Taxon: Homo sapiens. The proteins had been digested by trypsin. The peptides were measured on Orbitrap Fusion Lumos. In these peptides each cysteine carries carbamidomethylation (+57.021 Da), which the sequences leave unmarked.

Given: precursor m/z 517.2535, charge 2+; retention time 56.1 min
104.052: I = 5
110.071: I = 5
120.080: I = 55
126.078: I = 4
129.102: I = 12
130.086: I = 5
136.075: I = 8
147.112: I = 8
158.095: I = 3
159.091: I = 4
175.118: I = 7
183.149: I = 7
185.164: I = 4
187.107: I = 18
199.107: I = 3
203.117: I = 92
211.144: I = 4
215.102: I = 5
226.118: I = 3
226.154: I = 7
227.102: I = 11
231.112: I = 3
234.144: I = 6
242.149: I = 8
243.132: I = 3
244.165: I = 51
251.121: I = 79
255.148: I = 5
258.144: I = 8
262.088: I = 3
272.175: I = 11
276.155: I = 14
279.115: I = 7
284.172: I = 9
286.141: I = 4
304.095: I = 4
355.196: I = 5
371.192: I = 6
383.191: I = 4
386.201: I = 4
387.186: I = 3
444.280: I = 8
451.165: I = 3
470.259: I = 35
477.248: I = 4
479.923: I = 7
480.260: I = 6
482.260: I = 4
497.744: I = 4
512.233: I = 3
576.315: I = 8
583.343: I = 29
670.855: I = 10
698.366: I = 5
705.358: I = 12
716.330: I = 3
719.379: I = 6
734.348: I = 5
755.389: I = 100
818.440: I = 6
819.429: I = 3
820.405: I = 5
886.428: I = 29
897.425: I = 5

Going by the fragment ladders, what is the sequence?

In neutral form, the 2+ precursor at m/z 517.2535 has a mass of 1032.492 Da.

y ions in order from the C-terminus, measured from water plus a proton (19.018):
y1 147.112: +128.094 = K
y2 244.165: +97.053 = P
y4 470.259: +226.094 = possibly E + P
y5 583.343: +113.084 = L/I
y6 698.366: +115.023 = D
y7 755.389: +57.023 = G
y8 886.428: +131.039 = M
From the final y ion to the whole peptide (MH+): 147.07 = F

Series: b; read from: N-terminus; start: a proton (1.007):
b2 279.115: +278.108 = possibly D + Y, or F + M
b4 451.165: +172.050 = possibly D + G

What the steps support is FMGDL<226.094>PK; they leave the rest open. Read L as L or I.

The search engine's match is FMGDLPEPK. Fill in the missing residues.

The gap of 226.094 is PE, calculated 226.095.
The whole peptide comes to 1032.495 Da, against 1032.492 measured.

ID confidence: firm, 99%
Ion assignments:
ion	m/z
y1	147.112
y2	244.165
y4	470.259
y5	583.343
y6	698.366
y7	755.389
y8	886.428
b2	279.115
b4	451.165
y1-H2O	129.102
y1-NH3	130.086
y2-H2O	226.154
y3-H2O	355.196
a2	251.121
internal-LP-CO	183.149
internal-PE-CO	199.107
internal-LP	211.144
internal-PE	227.102
internal-GDL	286.141
internal-MGD	304.095
internal-GDLP	383.191
M immonium	104.052
F immonium	120.080